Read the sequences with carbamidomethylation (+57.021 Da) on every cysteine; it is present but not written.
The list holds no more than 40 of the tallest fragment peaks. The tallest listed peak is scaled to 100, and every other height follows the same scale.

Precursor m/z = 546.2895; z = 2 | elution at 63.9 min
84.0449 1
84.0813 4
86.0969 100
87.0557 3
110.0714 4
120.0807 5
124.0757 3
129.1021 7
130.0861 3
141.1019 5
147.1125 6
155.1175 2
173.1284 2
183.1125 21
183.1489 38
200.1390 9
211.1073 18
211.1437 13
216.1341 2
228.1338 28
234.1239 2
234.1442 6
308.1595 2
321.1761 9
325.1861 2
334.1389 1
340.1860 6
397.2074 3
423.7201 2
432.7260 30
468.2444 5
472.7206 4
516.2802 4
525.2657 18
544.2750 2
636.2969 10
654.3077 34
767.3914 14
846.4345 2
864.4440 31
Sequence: INPIEGFSSK - near certain
PTMs: none; Calculated monoisotopic mass: 1090.5659 Da; Precursor error: -1.3 ppm; Explained intensity: 90%; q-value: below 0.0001; Taxon: Dicentrarchus labrax; Precursor neutral mass: 1090.564 Da
Identified fragments:
147.1125 y1 +K
234.1442 y2 +S
321.1761 y3 +S
468.2444 y4 +F
525.2657 y5 +G
654.3077 y6 +E
767.3914 y7 +I
864.4440 y8 +P
432.7260 y8^2
228.1338 b2 +IN
325.1861 b3 +P
129.1021 y1-H2O
130.0861 y1-NH3
216.1341 y2-H2O
636.2969 y6-H2O
846.4345 y8-H2O
423.7201 y8-H2O^2
211.1073 b2-NH3
308.1595 b3-NH3
200.1390 a2
183.1489 internal-PI-CO
211.1437 internal-PI
334.1389 internal-EGF
340.1860 internal-PIE
397.2074 internal-PIEG
544.2750 internal-PIEGF
84.0449 immonium E-H2O
84.0813 immonium K-NH3
86.0969 immonium L/I
87.0557 immonium N
120.0807 immonium F

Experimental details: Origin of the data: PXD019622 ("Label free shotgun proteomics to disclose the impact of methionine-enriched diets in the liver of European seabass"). Taxon: Dicentrarchus labrax. Recorded for this sample: material: liver; time: 85 days of feeding. The proteins underwent trypsin digestion. MS used: Q Exactive.